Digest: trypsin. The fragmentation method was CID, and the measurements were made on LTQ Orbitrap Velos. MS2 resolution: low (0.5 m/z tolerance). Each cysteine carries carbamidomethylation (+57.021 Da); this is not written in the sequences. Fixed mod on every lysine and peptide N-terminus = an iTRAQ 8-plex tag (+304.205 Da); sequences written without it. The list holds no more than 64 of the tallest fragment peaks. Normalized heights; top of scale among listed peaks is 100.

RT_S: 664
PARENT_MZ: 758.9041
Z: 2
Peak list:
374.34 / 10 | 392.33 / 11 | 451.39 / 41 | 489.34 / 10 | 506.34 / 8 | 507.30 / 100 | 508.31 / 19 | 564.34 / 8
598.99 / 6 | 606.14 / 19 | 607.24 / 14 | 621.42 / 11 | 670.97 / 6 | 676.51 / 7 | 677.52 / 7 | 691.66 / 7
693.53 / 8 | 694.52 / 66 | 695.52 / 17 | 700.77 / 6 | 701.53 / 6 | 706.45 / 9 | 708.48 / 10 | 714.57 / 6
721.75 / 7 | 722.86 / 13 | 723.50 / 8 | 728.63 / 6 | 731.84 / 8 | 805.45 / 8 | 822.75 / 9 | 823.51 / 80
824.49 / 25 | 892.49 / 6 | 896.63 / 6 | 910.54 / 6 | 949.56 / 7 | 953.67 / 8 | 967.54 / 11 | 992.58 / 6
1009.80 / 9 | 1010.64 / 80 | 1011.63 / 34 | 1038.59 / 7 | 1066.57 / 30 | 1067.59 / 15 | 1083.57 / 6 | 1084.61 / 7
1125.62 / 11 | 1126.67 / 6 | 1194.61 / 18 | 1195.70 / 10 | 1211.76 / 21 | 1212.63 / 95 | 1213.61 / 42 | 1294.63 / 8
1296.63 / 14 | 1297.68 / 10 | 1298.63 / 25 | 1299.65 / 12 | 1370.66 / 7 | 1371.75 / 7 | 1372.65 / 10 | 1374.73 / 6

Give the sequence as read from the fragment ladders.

Taking the precursor at m/z 758.9041 with its charge of 2+, we get a neutral mass of 1515.794 Da.

Starting from water plus a proton (19.018), the y series reads from the C-terminus:
y1 451.39: +432.37 = K(+304.21)
y? 694.52: +243.13 = a mass that would fit D + Q, or E + N, or G + W, or R + S
y? 896.63: +202.11 = a mass that would fit A + M, or D + S, or T + T
y? 953.67: +57.04 = G
y? 1010.64: +56.97 = G
y? 1125.62: +114.98 = D
Step from the last y ion to MH+: 391.18 = S with the terminal +304.21

From the N-terminus, the b series, with one proton (1.007) as its origin:
b1 392.33: +391.32 = S with the terminal +304.21
b2 507.30: +114.97 = D
b3 564.34: +57.04 = G
b4 621.42: +57.08 = G
b5 708.48: +87.06 = S
b6 823.51: +115.03 = D
b7 910.54: +87.03 = S
b8 967.54: +57.00 = G
b9 1066.57: +99.03 = V
What remains between the final b ion and the whole peptide (MH+, less water)? 432.22 = K(+304.21)

Matched peptide: SDGGSDSGVK. Calculated mass: 1515.799 Da.

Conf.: near certain, 99%
Marked peaks: 392.33 [b1], 451.39 [y1], 489.34 [b2-H2O], 507.30 [b2], 508.31 [b2 iso1], 564.34 [b3], 621.42 [b4], 676.51 [y4-H2O], 677.52 [y4-NH3], 694.52 [y4], 695.52 [y4 iso1], 708.48 [b5], 805.45 [b6-H2O], 823.51 [b6], 824.49 [b6 iso1], 892.49 [b7-H2O], 896.63 [y6], 910.54 [b7], 949.56 [b8-H2O], 953.67 [y7], 967.54 [b8], 992.58 [y8-H2O], 1010.64 [y8], 1011.63 [y8 iso1], 1038.59 [a9], 1066.57 [b9], 1067.59 [b9 iso1], 1125.62 [y9], 1126.67 [y9 iso1]